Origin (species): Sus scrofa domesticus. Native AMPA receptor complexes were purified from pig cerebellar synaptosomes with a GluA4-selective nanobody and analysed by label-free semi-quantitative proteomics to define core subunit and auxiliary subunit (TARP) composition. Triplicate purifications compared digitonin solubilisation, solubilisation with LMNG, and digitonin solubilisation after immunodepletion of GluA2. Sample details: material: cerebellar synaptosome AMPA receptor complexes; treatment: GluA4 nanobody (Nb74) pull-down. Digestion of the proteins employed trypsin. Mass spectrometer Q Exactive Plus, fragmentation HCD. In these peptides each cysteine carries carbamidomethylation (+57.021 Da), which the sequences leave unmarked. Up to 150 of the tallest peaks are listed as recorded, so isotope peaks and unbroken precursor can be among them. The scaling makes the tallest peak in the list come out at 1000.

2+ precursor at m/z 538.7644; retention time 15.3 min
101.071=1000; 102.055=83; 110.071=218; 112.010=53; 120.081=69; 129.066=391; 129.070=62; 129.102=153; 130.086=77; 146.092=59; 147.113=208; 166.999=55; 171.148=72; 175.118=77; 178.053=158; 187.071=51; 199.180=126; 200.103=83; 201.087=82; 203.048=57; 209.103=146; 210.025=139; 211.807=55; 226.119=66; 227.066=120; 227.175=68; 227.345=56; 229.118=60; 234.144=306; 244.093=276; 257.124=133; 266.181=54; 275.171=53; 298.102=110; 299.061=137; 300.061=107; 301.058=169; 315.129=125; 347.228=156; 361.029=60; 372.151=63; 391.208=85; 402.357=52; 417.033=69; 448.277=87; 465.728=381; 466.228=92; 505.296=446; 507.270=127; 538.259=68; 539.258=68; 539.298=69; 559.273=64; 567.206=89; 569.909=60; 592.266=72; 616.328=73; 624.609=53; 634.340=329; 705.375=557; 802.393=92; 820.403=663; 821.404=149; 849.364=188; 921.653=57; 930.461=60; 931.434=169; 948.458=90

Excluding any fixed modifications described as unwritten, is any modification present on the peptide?
Yes, this peptide carries deamidation on Q6.

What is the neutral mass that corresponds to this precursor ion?
Neutral mass: 1075.514 Da; formula: (m/z − 1.00728) × 2.

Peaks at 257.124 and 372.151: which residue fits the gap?
With a residue mass of 115.027, aspartate (D) matches the gap of 115.027.

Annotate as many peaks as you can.
101.07 (a2) | 129.07 (b2) | 129.10 (y1-H2O) | 130.09 (y1-NH3) | 147.11 (y1) | 187.07 (int. DA) | 200.10 (int. AQ) | 201.09 (int. AQ(+0.98)) | 234.14 (y2) | 244.09 (int. QD) | 257.12 (b3) | 315.13 (int. AQD) | 347.23 (y3) | 372.15 (b4) | 448.28 (y4) | 465.73 (y9-H2O²⁺) | 466.23 (y9-H2O²⁺ isotope) | 505.30 (y5) | 616.33 (y6-H2O) | 634.34 (y6) | 705.38 (y7) | 802.39 (y8-H2O) | 820.40 (y8) | 821.40 (y8 isotope) | 931.43 (y9-NH3) | 948.46 (y9)

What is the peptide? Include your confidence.
GAQDAQ(+0.98)GTLSK (high, 99%)

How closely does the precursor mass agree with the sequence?
Theoretical m/z = 538.7646, thus error = -0.3 ppm.

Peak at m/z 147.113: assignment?
The signal at m/z 147.113 is annotated y1: the last residue (K), charge 1+.

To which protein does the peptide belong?
Myelin basic protein (MBP, P81558), residues 143 to 153 (shared; other genes: 36).

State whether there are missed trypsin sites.
Zero.